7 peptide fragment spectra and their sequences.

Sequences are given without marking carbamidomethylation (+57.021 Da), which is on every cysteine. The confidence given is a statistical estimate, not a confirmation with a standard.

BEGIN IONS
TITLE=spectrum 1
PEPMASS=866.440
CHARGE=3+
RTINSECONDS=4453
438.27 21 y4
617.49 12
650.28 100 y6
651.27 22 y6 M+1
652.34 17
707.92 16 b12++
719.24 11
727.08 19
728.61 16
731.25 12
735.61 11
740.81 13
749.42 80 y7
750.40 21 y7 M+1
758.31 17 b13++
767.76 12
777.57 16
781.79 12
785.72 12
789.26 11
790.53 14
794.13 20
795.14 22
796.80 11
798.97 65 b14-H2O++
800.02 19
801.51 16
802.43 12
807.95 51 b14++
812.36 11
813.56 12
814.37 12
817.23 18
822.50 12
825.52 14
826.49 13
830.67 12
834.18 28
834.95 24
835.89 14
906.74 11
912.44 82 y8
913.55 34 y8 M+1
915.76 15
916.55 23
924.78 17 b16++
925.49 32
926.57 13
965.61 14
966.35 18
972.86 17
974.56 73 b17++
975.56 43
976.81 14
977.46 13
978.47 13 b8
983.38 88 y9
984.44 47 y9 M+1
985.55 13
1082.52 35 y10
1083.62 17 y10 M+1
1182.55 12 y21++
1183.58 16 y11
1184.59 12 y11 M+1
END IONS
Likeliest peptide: K(+4)THIQDNHDGTYTVAYVPDVTGR(+6), probability 90%
Calculated monoisotopic mass: 2596.2915 Da
Explained intensity: 55%
Species: Homo sapiens
Order not shown by the fragments: K1-T2, H3-H8, D9-Y12, P18-D19, V20-R23

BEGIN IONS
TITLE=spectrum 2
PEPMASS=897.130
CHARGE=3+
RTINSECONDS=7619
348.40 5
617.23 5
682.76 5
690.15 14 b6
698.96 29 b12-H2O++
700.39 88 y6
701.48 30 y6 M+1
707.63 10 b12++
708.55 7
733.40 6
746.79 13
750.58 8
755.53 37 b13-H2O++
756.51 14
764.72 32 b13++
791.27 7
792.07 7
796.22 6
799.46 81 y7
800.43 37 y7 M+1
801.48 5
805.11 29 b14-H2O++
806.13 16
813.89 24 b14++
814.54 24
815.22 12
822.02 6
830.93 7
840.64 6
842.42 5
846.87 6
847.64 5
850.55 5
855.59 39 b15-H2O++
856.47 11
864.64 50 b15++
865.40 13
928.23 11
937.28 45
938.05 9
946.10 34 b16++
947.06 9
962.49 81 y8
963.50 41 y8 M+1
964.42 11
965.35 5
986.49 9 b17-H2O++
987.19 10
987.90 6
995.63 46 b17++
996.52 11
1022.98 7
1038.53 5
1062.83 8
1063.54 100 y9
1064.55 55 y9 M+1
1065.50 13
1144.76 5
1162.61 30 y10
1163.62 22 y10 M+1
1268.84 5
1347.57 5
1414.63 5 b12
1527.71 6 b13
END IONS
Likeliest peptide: NEDEDSPNK(+8)LYTLVTYVPVTTFK(+8), probability 90%
Calculated monoisotopic mass: 2688.3505 Da
Explained intensity: 72%
Species: Homo sapiens
Order not shown by the fragments: N1-S6, P7-T12, P18-K23

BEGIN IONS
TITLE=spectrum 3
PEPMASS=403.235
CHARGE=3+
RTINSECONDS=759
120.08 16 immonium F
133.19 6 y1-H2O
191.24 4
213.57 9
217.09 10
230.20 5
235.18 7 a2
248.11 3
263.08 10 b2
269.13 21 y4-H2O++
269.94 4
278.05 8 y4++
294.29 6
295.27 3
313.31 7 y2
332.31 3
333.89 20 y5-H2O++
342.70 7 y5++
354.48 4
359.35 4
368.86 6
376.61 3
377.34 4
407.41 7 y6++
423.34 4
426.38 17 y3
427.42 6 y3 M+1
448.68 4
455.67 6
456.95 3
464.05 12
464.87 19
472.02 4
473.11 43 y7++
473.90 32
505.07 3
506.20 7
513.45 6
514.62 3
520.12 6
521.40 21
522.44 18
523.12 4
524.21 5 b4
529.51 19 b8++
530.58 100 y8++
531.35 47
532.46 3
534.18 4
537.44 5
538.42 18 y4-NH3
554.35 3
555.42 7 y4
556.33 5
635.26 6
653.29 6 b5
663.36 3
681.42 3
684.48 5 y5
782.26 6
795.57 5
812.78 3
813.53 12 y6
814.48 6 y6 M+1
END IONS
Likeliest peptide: FDK(+4)EEEIR(+6)K(+4), probability 99%
Calculated monoisotopic mass: 1206.6791 Da
Explained intensity: 53%
Species: Homo sapiens
Order not shown by the fragments: none

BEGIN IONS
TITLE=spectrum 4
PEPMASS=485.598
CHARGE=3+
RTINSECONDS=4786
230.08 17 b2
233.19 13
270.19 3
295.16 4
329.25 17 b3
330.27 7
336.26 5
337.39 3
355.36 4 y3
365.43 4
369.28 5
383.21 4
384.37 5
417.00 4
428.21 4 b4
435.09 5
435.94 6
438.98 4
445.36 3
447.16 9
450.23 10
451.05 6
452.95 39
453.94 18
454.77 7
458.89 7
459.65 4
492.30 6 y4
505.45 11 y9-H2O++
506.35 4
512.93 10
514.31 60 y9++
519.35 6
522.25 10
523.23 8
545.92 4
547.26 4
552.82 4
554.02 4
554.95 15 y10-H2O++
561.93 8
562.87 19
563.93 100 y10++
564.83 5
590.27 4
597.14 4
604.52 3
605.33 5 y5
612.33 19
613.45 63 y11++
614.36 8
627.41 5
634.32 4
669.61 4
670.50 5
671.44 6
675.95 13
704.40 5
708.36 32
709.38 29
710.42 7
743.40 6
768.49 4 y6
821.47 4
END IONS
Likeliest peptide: NDVVGTTYLHLSK(+8), probability 99%
Calculated monoisotopic mass: 1453.7656 Da
Explained intensity: 43%
Species: Homo sapiens
Order not shown by the fragments: N1-D2, G5-T7, L11-K13

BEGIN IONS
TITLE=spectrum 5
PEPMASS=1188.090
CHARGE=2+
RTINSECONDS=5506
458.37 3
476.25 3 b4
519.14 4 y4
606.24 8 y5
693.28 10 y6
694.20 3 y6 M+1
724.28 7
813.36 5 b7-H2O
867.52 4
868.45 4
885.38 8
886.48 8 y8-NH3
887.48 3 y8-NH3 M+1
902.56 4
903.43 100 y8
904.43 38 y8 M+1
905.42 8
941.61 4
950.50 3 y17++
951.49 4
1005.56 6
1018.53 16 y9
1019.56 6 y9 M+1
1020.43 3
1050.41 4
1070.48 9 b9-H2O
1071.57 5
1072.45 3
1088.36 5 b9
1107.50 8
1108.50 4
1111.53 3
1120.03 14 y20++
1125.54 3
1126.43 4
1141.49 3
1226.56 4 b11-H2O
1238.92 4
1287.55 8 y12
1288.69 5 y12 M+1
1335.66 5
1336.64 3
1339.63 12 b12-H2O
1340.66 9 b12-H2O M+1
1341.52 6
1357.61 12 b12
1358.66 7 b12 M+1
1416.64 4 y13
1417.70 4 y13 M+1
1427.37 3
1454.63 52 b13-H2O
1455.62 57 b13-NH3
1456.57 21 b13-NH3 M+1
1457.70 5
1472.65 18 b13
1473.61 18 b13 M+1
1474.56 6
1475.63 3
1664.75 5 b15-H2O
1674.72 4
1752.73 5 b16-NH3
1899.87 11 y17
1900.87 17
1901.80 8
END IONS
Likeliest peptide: HPLQPEEQEVGIDPLSSYSNK(+8), probability 90%
Calculated monoisotopic mass: 2374.1532 Da
Explained intensity: 76%
Species: Homo sapiens
Order not shown by the fragments: P2-Q4, P5-Q8, V10-I12, P14-L15, Y18-K21

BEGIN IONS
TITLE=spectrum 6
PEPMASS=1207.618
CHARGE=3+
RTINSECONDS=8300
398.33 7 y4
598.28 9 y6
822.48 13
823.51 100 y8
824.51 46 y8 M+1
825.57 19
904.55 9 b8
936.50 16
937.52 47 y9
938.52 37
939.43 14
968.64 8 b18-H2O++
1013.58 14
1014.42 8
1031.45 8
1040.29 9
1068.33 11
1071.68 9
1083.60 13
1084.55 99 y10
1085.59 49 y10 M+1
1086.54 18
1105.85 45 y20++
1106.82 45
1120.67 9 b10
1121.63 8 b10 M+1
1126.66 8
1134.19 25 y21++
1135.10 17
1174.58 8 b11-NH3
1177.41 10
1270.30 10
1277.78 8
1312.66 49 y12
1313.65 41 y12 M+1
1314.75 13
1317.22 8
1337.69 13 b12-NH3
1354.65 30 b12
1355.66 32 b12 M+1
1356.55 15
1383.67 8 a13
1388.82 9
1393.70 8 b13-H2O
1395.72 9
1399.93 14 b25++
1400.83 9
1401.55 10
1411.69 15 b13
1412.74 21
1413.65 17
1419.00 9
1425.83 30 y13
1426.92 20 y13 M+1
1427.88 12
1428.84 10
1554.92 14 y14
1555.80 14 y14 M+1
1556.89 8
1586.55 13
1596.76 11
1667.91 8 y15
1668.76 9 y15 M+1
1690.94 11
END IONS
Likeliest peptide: LNSK(+8)PQDLTDAYGPPSNFLEIDIFNPQTVGVGR(+10), probability 90%
Calculated monoisotopic mass: 3619.8277 Da
Explained intensity: 62%
Species: Homo sapiens
Order not shown by the fragments: L1-L8, T9-D10, A11-Y12, P14-F18, D22-I23, P26-Q27, T28-V29, G30-R33

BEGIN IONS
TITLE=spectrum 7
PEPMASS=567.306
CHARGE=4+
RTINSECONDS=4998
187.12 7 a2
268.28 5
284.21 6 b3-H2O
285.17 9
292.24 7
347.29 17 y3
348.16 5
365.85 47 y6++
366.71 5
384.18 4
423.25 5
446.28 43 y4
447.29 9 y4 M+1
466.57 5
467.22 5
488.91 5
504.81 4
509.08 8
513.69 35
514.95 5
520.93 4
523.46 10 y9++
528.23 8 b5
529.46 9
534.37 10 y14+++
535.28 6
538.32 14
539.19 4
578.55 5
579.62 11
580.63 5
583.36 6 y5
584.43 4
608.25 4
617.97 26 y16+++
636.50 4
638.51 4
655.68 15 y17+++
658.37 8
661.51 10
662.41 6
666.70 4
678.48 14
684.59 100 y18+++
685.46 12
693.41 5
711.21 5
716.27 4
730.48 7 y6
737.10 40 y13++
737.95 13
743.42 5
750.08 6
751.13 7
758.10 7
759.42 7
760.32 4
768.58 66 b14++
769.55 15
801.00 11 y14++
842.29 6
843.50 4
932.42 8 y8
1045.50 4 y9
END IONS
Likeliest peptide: DVSLLHKPTTQISDFHVATR via the M+1 peak, probability 90%
Calculated monoisotopic mass: 2264.1913 Da
Explained intensity: 57%
Species: Escherichia coli
Order not shown by the fragments: D1-V2, P8-Q11, S13-D14, A18-R20

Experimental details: Sample: Homo sapiens. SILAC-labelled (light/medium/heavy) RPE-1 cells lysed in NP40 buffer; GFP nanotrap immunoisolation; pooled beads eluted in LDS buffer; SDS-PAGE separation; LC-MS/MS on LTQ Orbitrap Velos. The sample: strain: RPE-1; material: cell lysate; extract: GFP nanotrap immunoprecipitation; silac channels: GFP (light), GFP-SNX3 (medium), GFP-SNX12 (heavy). The enzyme used for digestion was trypsin. Tandem mass spectra were obtained on LTQ Orbitrap Velos by means of CID fragmentation. Fragment tolerance: 0.5 m/z.